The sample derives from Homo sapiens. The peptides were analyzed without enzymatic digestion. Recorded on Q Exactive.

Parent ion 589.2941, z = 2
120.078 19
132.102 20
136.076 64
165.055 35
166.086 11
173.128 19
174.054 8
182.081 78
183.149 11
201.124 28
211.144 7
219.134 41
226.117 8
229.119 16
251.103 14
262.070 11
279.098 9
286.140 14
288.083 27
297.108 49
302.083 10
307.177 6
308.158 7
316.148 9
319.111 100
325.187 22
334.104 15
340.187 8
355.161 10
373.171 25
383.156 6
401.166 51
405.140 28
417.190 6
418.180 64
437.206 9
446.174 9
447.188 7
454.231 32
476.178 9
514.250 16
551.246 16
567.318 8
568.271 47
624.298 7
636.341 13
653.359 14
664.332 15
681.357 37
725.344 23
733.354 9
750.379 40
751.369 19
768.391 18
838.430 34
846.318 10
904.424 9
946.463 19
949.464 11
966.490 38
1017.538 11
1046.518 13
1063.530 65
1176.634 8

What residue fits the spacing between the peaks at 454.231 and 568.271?
The residue matching the gap of 114.040 is asparagine (N), residue mass 114.043.

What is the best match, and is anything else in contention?
1. NPIENISLDY (confidence 0.99)

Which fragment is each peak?
y1 182.081 | y9 1063.530 | imm Y 136.076 | y2 297.108 | b5 568.271 | b7-H2O 750.379 | b6 681.357 | b4 454.231 | int IS 201.124 | b3 325.187 | int IS-CO 173.128 | b7-NH3 751.369 | b7 768.391 | b5-NH3 551.246 | int LD 229.119 | b6-NH3 664.332 | a6 653.359 | int PI-CO 183.149 | b4-NH3 437.206 | y2-H2O 279.098 | int SLD 316.148 | int PIENI 567.318 | int PIE 340.187 | int PI 211.144 | b3-NH3 308.158 | b3-H2O 307.177

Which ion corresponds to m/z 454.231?
Ion: b4. m/z: 454.231. Corresponds to the first 4 residues (NPIE), charge 1+.

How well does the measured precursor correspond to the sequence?
The expected m/z is 589.2904, making the error +6.3 ppm.